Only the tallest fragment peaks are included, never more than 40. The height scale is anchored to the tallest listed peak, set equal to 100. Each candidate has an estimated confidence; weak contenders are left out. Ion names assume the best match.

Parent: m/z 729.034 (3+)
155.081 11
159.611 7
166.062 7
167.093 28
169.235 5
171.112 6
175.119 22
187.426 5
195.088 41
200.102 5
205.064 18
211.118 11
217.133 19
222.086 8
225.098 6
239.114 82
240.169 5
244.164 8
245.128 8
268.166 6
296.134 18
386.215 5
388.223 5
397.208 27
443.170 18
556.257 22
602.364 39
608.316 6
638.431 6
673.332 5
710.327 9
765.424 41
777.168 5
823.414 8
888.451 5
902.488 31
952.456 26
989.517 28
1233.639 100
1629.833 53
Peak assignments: 175.12 is y1 +R, 602.36 is y5, 765.42 is y6 +Y, 902.49 is y7 +H, 989.52 is y8 +S, 1233.64 is y10 +PF, 1629.83 is y14, 239.11 is b2 +TH, 296.13 is b3 +G, 443.17 is b4 +M(ox), 222.09 is b4^2, 556.26 is b5 +L, 710.33 is b7 +PG, 823.41 is b8 +L, 952.46 is b9 +E, 608.32 is y10-H2O^2, 673.33 is y11-NH3^2, 211.12 is a2, 155.08 is int(PG), 167.09 is int(HG-CO), 171.11 is int(GL), 195.09 is int(HG), 205.06 is int(GM(ox)), 217.13 is int(PF-CO), 225.10 is int(SH), 245.13 is int(PF), 268.17 is int(LPG), 397.21 is int(PGLE)
Top hit: THGM(ox)LPGLEPFSHYTLNVR
Certainty: firm
Chemical formula: C98H149N27O28S; Bond coverage: 12 of 18; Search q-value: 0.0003; From protein: Neuronal cell adhesion molecule (NRCAM, Q92823); Neutral mass: 2184.080 Da

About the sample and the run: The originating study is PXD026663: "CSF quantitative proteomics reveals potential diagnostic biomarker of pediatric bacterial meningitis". The sample was obtained from Homo sapiens. Experimental condition: material: cerebrospinal fluid. Protein digestion was performed with trypsin. Instrument for these spectra: Q Exactive. Where isotope peaks gave a fragment's charge, it was converted to its singly charged m/z.